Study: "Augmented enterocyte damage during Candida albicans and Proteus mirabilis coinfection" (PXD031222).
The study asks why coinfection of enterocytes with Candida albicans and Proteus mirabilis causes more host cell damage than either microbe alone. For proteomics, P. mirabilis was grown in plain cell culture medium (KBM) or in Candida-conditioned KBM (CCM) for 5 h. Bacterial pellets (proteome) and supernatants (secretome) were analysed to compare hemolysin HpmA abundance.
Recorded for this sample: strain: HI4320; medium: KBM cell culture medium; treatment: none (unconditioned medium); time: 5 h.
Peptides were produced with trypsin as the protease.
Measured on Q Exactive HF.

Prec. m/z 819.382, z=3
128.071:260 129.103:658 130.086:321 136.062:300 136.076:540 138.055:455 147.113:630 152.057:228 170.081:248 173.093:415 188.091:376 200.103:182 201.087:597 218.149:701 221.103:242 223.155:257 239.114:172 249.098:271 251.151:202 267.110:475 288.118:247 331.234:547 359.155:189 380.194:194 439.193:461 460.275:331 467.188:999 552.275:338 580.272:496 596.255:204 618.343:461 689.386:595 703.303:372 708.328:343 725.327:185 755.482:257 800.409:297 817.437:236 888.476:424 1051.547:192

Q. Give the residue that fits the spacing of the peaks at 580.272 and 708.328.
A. The distance between the peaks is 128.056, which fits the residue mass of glutamine (Q), 128.059.

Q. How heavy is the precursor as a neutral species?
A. 2455.124 Da; that is (m/z − 1.00728) times 3.

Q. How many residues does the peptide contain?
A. Peptide length = 23 residues.

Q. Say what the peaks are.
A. 129.10 (y1-H2O), 130.09 (y1-NH3), 136.08 (imm(Y)), 147.11 (y1), 173.09 (a2), 200.10 (AQ internal), 201.09 (b2), 218.15 (y2), 223.16 (HI-CO internal), 239.11 (EH-CO internal), 249.10 (EH-H2O internal), 251.15 (HI internal), 267.11 (EH internal), 288.12 (SAE internal), 331.23 (y3), 359.16 (ASAE internal), 380.19 (EHI internal), 439.19 (a4), 460.28 (y4), 467.19 (b4), 552.28 (a5), 580.27 (b5), 596.26 (b11(2+)), 618.34 (y6), 689.39 (y7), 703.30 (b13(2+)), 708.33 (b6), 800.41 (y8-NH3), 817.44 (y8), 888.48 (y9), 1051.55 (y10)

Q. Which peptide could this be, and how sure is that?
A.
#1 AEEHIQSSHGDVDYAQASAELAK: confident

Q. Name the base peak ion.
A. m/z 467.188 is b4: the first 4 residues (AEEH), charge 1+.